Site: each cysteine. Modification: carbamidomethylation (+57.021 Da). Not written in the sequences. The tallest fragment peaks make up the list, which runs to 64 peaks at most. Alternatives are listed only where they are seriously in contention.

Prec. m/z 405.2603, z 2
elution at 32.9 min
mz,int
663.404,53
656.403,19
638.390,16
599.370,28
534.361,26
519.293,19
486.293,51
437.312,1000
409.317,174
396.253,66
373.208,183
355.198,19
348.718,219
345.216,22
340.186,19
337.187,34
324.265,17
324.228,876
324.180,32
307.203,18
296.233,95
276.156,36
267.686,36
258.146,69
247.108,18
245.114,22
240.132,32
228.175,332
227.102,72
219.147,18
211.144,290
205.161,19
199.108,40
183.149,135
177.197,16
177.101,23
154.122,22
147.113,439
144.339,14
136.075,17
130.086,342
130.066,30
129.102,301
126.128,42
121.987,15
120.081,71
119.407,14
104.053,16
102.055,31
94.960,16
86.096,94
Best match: PLLLPEK
ID confidence: probable
Mods: none; Molecular formula: C39H68N8O10; Error: +0.3 ppm; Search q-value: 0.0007; Organism: Equus caballus; Termini: one end was not made by the enzyme
Fragment ions: 147.11 [y1]; 276.16 [y2]; 373.21 [y3]; 486.29 [y4]; 599.37 [y5]; 211.14 [b2]; 324.23 [b3]; 437.31 [b4]; 534.36 [b5]; 663.40 [b6]; 129.10 [y1-H2O]; 130.09 [y1-NH3]; 258.15 [y2-H2O]; 355.20 [y3-H2O]; 183.15 [a2]; 296.23 [a3]; 409.32 [a4]; 396.25 [precursor-H2O²⁺]; 199.11 [int PE-CO]; 227.10 [int PE]; 340.19 [int LPE]; 86.10 [L/I immonium]; 102.06 [E immonium]

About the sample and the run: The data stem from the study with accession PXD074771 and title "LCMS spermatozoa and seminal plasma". Species sampled: Equus caballus. Conditions of this sample: material: seminal plasma. Digested with trypsin. Mass spectrometer Q Exactive HF, fragmentation HCD.